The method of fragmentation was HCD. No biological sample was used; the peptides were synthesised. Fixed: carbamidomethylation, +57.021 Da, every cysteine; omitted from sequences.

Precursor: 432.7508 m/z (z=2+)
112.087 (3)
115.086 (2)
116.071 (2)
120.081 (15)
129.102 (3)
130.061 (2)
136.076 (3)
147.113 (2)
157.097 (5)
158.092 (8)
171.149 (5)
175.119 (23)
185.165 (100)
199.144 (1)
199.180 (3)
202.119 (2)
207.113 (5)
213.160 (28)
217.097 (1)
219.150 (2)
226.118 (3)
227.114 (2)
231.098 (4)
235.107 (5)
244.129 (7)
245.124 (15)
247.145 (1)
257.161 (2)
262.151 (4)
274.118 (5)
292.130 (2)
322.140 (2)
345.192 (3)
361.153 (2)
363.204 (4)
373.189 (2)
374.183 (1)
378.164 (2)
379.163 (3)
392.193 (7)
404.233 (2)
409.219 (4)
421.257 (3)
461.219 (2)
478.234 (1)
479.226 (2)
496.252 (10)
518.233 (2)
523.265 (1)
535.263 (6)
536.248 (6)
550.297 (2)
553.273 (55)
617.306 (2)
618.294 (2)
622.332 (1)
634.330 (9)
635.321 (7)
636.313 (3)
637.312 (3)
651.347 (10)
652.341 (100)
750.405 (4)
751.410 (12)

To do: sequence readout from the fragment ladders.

In neutral form, the 2+ precursor at m/z 432.7508 has a mass of 863.487 Da.

The y ladder begins at 19.018 (water plus a proton) and is read from the C-terminus:
y1 175.119: +156.101 = R
y2 262.151: +87.032 = S
y3 409.219: +147.068 = F
y4 496.252: +87.033 = S
y5 553.273: +57.021 = G
y6 652.341: +99.068 = V
y7 751.410: +99.069 = V
From the final y ion to the whole peptide (MH+): 113.08 = L/I

Calculated mass 863.487 Da; matched peptide LVVGSFSR. The steps do not tell L from I, so the letters chosen there are not shown by the ladders.

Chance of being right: 99%
Peak annotations: 175.12: y1, 262.15: y2, 409.22: y3, 496.25: y4, 553.27: y5, 652.34: y6, 751.41: y7, 213.16: b2, 158.09: y1-NH3, 245.12: y2-NH3, 392.19: y3-NH3, 479.23: y4-NH3, 535.26: y5-H2O, 536.25: y5-NH3, 634.33: y6-H2O, 635.32: y6-NH3, 185.17: a2, 129.10: int VG-CO, 157.10: int VG, 171.15: int VV-CO, 199.14: int VV, 207.11: int SF-CO, 217.10: int SF-H2O, 226.12: int VGS-H2O, 235.11: int SF, 244.13: int VGS, 274.12: int GSF-H2O, 292.13: int GSF, 322.14: int SFS, 379.16: int GSFS, 112.09: imm R-NH3, 120.08: imm F